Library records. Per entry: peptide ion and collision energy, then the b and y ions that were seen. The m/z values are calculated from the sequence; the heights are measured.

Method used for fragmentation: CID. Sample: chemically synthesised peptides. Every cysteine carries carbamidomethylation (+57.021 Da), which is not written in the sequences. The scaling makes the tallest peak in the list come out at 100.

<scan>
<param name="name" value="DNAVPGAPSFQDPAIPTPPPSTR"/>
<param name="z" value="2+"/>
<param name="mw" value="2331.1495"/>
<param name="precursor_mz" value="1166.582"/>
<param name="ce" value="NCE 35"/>
<mass_to_charge>400.183 460.251 497.235 554.257 557.304 567.319 624.833 625.294 654.357 722.347 755.405 762.396 852.457 854.439 918.468 956.447 965.541 966.994 1016.529 1052.047 1084.506 1109.069 1133.631 1199.533 1248.658 1296.585 1367.623 1376.717 1480.707 1523.785 1577.759 1678.807 1707.870 1775.860 1778.907 1835.929 1872.913 1932.981</mass_to_charge>
<intensity>1 1 1 1 1 1 1 3 11 1 1 1 38 4 1 1 3 100 4 2 3 2 16 2 2 1 1 2 22 2 1 6 15 1 1 1 1 8</intensity>
<assignment>"b4" "y4" "b5" "b6" "y5" "y11^2" "y12^2" "b7" "y6" "b8" "y7" "y14^2" "y8" "y16^2" "y18^2" "b10" "y9" "y19^2" "y20^2" "y21^2" "b11" "y22^2" "y11" "b12" "y12" "b13" "b14" "y13" "b15" "y14" "b16" "b17" "y16" "b18" "y17" "y18" "b19" "y19"</assignment>
</scan>

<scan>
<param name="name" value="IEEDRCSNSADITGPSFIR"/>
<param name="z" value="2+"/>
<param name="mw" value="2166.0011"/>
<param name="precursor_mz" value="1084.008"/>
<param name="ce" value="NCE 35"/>
<mass_to_charge>372.177 435.271 487.203 503.272 522.303 546.225 582.306 619.356 639.257 639.328 643.305 676.378 695.799 746.323 774.833 777.425 803.335 823.360 840.910 890.367 890.509 898.423 962.945 1004.410 1005.536 1027.466 1076.573 1091.442 1162.479 1163.605 1277.506 1277.648 1364.680 1390.590 1491.638 1524.711 1548.659 1645.712 1680.812 1732.744 1879.813 1992.897</mass_to_charge>
<intensity>1 1 1 1 1 1 1 5 1 1 3 8 1 1 2 10 1 2 46 100 100 32 37 3 10 3 7 1 4 6 90 90 4 5 5 6 4 1 1 1 1 4</intensity>
<assignment>"b3" "y3" "b4" "y9^2" "y4" "b9^2" "y11^2" "y5" "b11^2" "y12^2" "b5" "y6" "b12^2" "b13^2" "b14^2" "y7" "b6" "b15^2" "y15^2" "b7" "y8" "y16^2" "y17^2" "b8" "y9" "y18^2" "y10" "b9" "b10" "y11" "b11" "y12" "y13" "b12" "b13" "y14" "b14" "b15" "y15" "b16" "b17" "b18"</assignment>
</scan>

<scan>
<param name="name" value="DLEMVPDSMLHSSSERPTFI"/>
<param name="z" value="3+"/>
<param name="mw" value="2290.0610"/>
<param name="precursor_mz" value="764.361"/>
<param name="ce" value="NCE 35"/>
<mass_to_charge>229.118 279.170 317.190 358.161 380.218 425.227 477.271 489.201 512.259 588.270 633.372 634.786 637.330 678.302 685.323 702.851 721.818 746.367 800.349 803.880 829.855 849.446 852.406 887.382 901.941 907.906 936.479 956.432 967.461 1006.956 1018.422 1023.511 1031.982 1080.490 1088.524 1131.506 1160.569 1268.565 1273.654 1355.597 1442.629 1491.726 1658.704</mass_to_charge>
<intensity>2 1 1 5 1 1 1 8 2 15 10 16 1 1 4 3 6 18 1 1 3 1 100 1 25 3 2 1 29 1 2 3 22 5 1 1 1 33 1 1 1 1 1</intensity>
<assignment>"b2" "y2" "y5^2" "b3" "y3" "y7^2" "y4" "b4" "y9^2" "b5" "y5" "b11^2" "y11^2" "b12^2" "b6" "y12^2" "b13^2" "y13^2" "b7" "y14^2" "b15^2" "y7" "y15^2" "b8" "y16^2" "b16^2" "y8" "b17^2" "y17^2" "b18^2" "b9" "y9" "y18^2" "b19^2" "y19^2" "b10" "y10" "b11" "y11" "b12" "b13" "y13" "b15"</assignment>
</scan>

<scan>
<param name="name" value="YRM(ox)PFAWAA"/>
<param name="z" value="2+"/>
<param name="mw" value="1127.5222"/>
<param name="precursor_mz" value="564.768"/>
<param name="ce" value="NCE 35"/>
<mass_to_charge>161.092 320.172 347.171 356.168 418.208 467.207 484.726 520.245 565.277 662.330 711.328 782.365 809.365 968.445 1039.482</mass_to_charge>
<intensity>1 1 7 1 2 3 15 100 1 2 6 13 1 17 1</intensity>
<assignment>"y2" "b2" "y3" "b5^2" "y4" "b3" "b7^2" "b8^2" "y5" "y6" "b5" "b6" "y7" "b7" "b8"</assignment>
</scan>

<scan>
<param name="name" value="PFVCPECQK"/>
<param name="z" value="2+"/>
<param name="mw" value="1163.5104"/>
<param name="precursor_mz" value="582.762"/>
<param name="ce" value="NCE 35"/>
<mass_to_charge>245.128 275.171 331.152 344.197 411.168 435.202 460.702 504.228 534.236 564.245 601.280 661.297 730.323 821.328 890.354 920.396 1018.412 1067.465</mass_to_charge>
<intensity>44 2 2 26 2 13 5 35 7 48 2 80 11 86 6 100 6 12</intensity>
<assignment>"b2" "y2" "y5^2" "b3" "y6^2" "y3" "y7^2" "b4" "y8^2" "y4" "b5" "y5" "b6" "y6" "b7" "y7" "b8" "y8"</assignment>
</scan>

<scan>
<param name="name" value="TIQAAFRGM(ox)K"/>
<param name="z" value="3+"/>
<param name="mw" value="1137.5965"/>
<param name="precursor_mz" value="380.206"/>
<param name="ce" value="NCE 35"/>
<mass_to_charge>147.113 176.088 215.139 254.139 294.148 327.673 343.198 351.170 363.192 394.724 398.710 414.235 423.235 462.740 485.272 496.753 507.271 519.282 632.340 654.339 725.376 796.413 845.463</mass_to_charge>
<intensity>1 1 17 1 1 1 2 1 1 1 10 1 1 100 1 1 1 4 1 1 1 1 1</intensity>
<assignment>"y1" "y3^2" "b2" "y4^2" "y2" "y5^2" "b3" "y3" "y6^2" "b7^2" "y7^2" "b4" "b8^2" "y8^2" "b5" "b9^2" "y4" "y9^2" "b6" "y5" "y6" "y7" "b8"</assignment>
</scan>

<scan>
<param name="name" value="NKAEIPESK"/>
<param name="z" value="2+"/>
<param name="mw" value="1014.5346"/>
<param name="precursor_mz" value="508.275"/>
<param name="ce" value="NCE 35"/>
<mass_to_charge>147.113 222.116 234.145 243.145 287.166 314.182 327.184 363.187 387.206 435.222 443.225 451.253 460.240 556.309 573.324 653.362 702.367 773.404 782.404 869.436 901.499</mass_to_charge>
<intensity>1 1 25 18 1 14 1 1 1 1 12 15 34 19 20 2 38 100 31 5 1</intensity>
<assignment>"y1" "b4^2" "y2" "b2" "y5^2" "b3" "b6^2" "y3" "y7^2" "b8^2" "b4" "y8^2" "y4" "b5" "y5" "b6" "y6" "y7" "b7" "b8" "y8"</assignment>
</scan>